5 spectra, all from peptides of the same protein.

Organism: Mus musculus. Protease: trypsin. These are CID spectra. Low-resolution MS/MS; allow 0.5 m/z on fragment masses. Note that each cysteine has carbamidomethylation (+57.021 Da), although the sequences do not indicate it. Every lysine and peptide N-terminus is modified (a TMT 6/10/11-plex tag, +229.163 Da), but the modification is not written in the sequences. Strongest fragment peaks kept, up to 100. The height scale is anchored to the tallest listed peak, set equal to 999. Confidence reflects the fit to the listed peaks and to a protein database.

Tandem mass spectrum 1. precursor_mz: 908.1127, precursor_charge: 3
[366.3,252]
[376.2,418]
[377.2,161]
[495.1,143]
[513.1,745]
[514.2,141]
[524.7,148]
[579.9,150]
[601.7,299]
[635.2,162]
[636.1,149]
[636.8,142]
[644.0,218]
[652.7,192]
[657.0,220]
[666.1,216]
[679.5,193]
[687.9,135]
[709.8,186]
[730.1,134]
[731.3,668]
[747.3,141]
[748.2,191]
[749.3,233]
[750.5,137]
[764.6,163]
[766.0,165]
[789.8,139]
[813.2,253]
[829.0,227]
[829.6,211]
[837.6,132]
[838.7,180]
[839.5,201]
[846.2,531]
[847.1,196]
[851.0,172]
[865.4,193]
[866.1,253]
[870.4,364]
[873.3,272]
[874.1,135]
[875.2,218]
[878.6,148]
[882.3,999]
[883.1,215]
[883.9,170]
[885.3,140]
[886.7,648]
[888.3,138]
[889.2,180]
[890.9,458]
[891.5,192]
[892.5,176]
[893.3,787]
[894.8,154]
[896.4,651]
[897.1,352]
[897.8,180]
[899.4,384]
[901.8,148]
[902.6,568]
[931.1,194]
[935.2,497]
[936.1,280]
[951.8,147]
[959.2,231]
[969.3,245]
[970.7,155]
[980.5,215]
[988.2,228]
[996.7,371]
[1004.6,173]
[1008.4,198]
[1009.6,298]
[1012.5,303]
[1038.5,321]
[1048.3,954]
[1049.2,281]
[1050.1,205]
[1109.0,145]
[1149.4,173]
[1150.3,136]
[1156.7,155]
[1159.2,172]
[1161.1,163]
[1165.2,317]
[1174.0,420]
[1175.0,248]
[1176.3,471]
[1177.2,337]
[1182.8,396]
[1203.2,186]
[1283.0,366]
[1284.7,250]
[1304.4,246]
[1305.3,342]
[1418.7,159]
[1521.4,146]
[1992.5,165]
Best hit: EFENWLQQSENELDSMHK - confident
Fragment matches: 376.2 is y1; 495.1 is y2-H2O; 513.1 is y2; 514.2 is y2 isotope; 601.7 is y8++; 635.2 is b3; 644.0 is y3; 666.1 is y9++; 709.8 is y10++; 731.3 is y4; 764.6 is y11-H2O++; 837.6 is y12++; 846.2 is y5; 847.1 is y5 isotope; 873.3 is b12-H2O++; 882.3 is b12++; 894.8 is y13++; 935.2 is b5; 936.1 is b5 isotope; 959.2 is y6; 996.7 is b14++; 1048.3 is b6; 1049.2 is b6 isotope; 1109.0 is y16++; 1174.0 is b17++; 1176.3 is b7; 1177.2 is b7 isotope; 1182.8 is y17++; 1304.4 is b8

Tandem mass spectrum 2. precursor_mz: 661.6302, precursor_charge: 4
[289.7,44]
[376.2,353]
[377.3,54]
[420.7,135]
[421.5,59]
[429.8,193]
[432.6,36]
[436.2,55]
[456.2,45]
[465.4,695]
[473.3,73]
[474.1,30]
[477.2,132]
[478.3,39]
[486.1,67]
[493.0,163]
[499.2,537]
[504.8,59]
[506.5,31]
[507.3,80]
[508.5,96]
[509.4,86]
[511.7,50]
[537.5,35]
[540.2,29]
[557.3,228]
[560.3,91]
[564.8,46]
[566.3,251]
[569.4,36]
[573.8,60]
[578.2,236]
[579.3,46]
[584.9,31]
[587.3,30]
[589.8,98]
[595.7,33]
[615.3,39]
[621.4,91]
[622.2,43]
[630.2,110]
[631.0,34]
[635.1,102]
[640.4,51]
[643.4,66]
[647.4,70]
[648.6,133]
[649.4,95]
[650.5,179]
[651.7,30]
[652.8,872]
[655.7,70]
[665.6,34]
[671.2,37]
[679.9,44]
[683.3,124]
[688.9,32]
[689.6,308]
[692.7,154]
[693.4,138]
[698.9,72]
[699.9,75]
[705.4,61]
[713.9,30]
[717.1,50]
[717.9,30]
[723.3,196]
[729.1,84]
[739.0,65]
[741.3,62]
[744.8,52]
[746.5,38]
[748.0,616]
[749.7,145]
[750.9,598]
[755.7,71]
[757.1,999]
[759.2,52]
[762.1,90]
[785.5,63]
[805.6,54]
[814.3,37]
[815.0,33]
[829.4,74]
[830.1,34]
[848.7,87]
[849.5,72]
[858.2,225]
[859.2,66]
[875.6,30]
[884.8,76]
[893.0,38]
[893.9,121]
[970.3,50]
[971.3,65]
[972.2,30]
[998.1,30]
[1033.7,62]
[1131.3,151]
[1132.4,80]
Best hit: LLSDTVASDPGVLQQQLATTK - confident
Fragment matches: 376.2 is y1; 377.3 is y1 isotope; 429.8 is b6++; 456.2 is b2; 465.4 is b7++; 477.2 is y2; 478.3 is y2 isotope; 560.3 is y3-H2O; 578.2 is y3; 579.3 is y3 isotope; 630.2 is y9++ or a4; 692.7 is b12++; 748.0 is y12-H2O++; 749.7 is b13++; 757.1 is y12++; 759.2 is b5; 858.2 is y14++ or b6; 893.9 is y15++; 1131.3 is b9; 1132.4 is b9 isotope

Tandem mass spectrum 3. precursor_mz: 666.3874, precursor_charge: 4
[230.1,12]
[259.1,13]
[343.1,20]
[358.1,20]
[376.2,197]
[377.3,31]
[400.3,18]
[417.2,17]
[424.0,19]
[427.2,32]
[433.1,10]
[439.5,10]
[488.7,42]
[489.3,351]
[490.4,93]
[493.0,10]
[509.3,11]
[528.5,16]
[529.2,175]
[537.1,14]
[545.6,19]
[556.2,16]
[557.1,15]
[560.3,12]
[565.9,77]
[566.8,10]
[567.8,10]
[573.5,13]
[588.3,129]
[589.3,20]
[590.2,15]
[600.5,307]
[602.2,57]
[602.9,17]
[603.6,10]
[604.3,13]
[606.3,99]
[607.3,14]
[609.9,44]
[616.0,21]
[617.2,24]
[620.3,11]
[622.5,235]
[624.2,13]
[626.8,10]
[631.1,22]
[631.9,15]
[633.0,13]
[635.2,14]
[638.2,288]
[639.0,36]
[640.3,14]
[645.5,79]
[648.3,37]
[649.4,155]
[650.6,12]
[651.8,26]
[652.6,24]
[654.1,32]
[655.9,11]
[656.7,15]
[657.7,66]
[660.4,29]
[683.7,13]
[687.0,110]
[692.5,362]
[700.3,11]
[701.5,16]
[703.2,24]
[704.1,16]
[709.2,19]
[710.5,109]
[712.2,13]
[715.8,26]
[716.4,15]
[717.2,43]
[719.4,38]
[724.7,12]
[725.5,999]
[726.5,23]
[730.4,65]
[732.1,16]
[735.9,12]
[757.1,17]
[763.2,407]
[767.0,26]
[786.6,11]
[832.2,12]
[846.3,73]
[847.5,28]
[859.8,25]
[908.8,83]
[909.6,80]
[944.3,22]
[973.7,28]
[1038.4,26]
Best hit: EASSVLQWLESKEEVLK - confident
Fragment matches: 376.2 is y1; 377.3 is y1 isotope; 489.3 is y2; 490.4 is y2 isotope; 565.9 is b8++; 588.3 is y3; 589.3 is y3 isotope; 622.5 is b9++; 687.0 is b10++; 703.2 is b5; 710.5 is y8++; 730.4 is b11++; 767.0 is y9++; 846.3 is y5; 847.5 is y5 isotope; 908.8 is b12++; 973.7 is b13++

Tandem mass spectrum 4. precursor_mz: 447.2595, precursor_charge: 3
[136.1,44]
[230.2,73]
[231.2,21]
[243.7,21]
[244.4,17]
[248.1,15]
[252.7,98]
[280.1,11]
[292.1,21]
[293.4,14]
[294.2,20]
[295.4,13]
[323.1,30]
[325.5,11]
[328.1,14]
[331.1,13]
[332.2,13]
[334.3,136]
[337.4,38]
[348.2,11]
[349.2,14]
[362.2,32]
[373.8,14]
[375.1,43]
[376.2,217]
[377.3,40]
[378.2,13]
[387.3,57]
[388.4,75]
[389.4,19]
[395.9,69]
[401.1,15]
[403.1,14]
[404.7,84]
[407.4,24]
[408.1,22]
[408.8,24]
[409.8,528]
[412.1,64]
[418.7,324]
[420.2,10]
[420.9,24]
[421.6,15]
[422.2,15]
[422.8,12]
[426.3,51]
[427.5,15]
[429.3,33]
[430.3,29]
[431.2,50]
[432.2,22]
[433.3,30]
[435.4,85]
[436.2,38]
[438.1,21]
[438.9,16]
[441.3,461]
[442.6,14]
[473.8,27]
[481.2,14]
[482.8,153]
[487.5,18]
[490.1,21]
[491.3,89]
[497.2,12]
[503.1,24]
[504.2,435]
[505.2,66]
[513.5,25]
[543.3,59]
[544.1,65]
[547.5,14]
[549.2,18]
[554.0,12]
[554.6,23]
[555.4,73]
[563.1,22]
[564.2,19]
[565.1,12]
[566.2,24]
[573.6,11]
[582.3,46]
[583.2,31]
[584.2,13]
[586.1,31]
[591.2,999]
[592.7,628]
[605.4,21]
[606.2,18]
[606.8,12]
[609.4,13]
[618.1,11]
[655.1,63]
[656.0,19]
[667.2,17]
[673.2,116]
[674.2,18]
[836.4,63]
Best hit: VEQSYQK - fairly confident
Fragment matches: 136.1 is immonium Y; 252.7 is y2++; 334.3 is y3++; 376.2 is y1; 377.3 is y1 isotope; 409.8 is b5-H2O++; 418.7 is b5++; 441.3 is parent-H2O+++; 482.8 is b6++; 504.2 is y2; 505.2 is y2 isotope; 673.2 is b4; 674.2 is b4 isotope; 836.4 is b5

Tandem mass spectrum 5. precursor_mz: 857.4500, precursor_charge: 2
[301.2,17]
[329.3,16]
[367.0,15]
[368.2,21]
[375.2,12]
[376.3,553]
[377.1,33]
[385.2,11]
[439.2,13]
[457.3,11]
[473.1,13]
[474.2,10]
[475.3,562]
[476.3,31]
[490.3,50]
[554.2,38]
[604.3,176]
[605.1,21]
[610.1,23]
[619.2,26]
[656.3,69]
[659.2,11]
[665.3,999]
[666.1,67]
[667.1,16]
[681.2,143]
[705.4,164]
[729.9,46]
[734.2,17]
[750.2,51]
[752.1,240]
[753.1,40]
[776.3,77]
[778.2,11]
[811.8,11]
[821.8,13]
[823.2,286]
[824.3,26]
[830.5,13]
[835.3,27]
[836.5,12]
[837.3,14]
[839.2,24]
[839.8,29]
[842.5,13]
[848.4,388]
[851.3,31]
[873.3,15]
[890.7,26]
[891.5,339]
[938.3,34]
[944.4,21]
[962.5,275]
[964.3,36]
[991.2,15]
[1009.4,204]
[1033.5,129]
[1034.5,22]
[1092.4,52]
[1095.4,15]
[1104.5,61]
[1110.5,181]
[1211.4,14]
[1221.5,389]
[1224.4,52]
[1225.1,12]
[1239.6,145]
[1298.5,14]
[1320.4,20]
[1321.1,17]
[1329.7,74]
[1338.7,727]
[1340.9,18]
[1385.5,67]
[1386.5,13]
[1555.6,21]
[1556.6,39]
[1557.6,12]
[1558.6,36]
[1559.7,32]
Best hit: VSSSCLTMENK - confident
Fragment matches: 376.3 is y1; 377.1 is y1 isotope; 475.3 is a3; 490.3 is y2; 619.2 is y3; 835.3 is a6; 848.4 is parent-H2O++; 851.3 is y5; 1224.4 is b9; 1338.7 is b10; 1385.5 is y10; 1386.5 is y10 isotope

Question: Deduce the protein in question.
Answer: Microtubule-actin cross-linking factor 1, isoforms 1/2/3/4 (Macf1, Q9QXZ0).